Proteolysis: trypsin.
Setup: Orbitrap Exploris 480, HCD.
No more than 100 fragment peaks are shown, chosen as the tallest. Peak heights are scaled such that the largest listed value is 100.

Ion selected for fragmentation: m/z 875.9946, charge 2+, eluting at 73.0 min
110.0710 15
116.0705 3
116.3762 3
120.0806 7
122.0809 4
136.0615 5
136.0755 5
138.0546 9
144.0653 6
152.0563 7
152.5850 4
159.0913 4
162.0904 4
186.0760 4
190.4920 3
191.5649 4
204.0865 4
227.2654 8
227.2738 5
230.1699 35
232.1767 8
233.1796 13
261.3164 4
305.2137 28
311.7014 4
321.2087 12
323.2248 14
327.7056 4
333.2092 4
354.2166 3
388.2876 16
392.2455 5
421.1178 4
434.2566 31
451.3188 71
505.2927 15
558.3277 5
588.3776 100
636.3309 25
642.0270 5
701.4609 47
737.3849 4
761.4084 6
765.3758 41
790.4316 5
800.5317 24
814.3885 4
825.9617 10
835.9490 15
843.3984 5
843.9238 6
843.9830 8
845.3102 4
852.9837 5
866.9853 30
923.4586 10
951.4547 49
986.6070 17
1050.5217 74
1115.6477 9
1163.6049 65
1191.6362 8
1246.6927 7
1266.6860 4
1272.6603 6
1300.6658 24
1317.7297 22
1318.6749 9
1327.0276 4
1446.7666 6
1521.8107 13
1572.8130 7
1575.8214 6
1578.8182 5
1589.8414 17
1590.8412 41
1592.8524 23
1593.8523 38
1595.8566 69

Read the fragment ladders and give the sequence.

Precursor: m/z 875.9946; charge: 2+; neutral mass: 1749.975 Da.

From the C-terminus, the y series, with water plus one proton (19.018) as its origin:
y1 451.3188: +432.3010 = K(+304.21)
y2 588.3776: +137.0588 = H
y3 701.4609: +113.0833 = L/I
y4 800.5317: +99.0708 = V
y5 986.6070: +186.0753 = W
y6 1115.6477: +129.0407 = E
y7 1246.6927: +131.0450 = M
y8 1317.7297: +71.0370 = A
From the last y ion to the whole peptide (MH+): 433.25 = E with the terminal +304.21

Take a proton (1.007) as the start and read the b series from the N-terminus:
b1 434.2566: +433.2493 = E with the terminal +304.21
b2 505.2927: +71.0361 = A
b3 636.3309: +131.0382 = M
b4 765.3758: +129.0449 = E
b5 951.4547: +186.0789 = W
b6 1050.5217: +99.0670 = V
b7 1163.6049: +113.0832 = L/I
b8 1300.6658: +137.0609 = H
Interval from the last b ion to the full peptide (MH+ less H2O): 432.31 = K(+304.21)

(tmtpro)-EAMEWVIHK(tmtpro) is the matched peptide, and its calculated mass is 1749.973 Da. The ladders do not distinguish L from I.

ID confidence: 99%
Fragment assignments: [(451.3188, "y1"), (588.3776, "y2"), (701.4609, "y3"), (800.5317, "y4"), (986.6070, "y5"), (1115.6477, "y6"), (558.3277, "y6^2+"), (1246.6927, "y7"), (1317.7297, "y8"), (434.2566, "b1"), (505.2927, "b2"), (636.3309, "b3"), (765.3758, "b4"), (951.4547, "b5"), (1050.5217, "b6"), (1163.6049, "b7"), (1300.6658, "b8"), (737.3849, "a4"), (923.4586, "a5"), (866.9853, "precursor-18^2+"), (110.0710, "immonium H"), (159.0913, "immonium W"), (305.2137, "intact tag")]